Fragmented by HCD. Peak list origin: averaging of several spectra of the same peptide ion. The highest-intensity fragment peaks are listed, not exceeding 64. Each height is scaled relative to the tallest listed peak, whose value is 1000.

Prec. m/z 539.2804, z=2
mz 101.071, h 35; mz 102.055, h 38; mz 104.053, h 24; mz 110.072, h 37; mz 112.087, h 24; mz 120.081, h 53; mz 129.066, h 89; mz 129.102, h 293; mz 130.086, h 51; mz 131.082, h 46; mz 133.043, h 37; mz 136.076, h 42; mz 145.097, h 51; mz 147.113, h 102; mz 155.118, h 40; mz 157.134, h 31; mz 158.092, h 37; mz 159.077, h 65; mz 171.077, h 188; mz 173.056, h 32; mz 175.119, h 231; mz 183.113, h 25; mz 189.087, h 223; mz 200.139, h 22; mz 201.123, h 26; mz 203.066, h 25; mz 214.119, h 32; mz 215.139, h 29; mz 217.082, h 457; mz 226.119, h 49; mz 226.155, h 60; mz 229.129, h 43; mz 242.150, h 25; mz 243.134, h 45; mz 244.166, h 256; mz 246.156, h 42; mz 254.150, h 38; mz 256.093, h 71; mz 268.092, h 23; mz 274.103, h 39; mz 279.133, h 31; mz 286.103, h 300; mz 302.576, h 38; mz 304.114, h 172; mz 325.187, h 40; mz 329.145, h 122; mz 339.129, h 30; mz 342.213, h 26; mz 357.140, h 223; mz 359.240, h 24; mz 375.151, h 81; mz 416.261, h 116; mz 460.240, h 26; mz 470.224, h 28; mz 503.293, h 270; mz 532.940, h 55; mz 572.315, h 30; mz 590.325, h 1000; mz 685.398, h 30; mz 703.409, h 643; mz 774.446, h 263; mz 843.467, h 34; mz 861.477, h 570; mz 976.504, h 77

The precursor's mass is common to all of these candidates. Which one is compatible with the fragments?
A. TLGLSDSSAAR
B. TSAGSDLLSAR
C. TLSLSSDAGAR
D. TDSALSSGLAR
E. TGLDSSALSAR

D, sequence TDSALSSGLAR.

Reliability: 99%
Interpreted peaks: 112.087 is imm(R-NH3); 131.082 is internal SA-CO; 158.092 is y1-NH3; 159.077 is internal SA; 175.119 is y1; 183.113 is internal LS-H2O; 189.087 is a2; 201.123 is internal LS; 203.066 is internal DS; 217.082 is b2; 229.129 is y2-NH3; 242.150 is internal GLA; 246.156 is y2; 256.093 is internal DSA-H2O; 274.103 is internal DSA; 286.103 is b3-H2O; 304.114 is b3; 342.213 is y3-NH3; 357.140 is b4-H2O; 359.240 is y3; 375.151 is b4; 416.261 is y4; 470.224 is b5-H2O; 503.293 is y5; 572.315 is y6-H2O; 590.325 is y6; 685.398 is y7-H2O; 703.409 is y7; 774.446 is y8; 843.467 is y9-H2O; 861.477 is y9; 976.504 is y10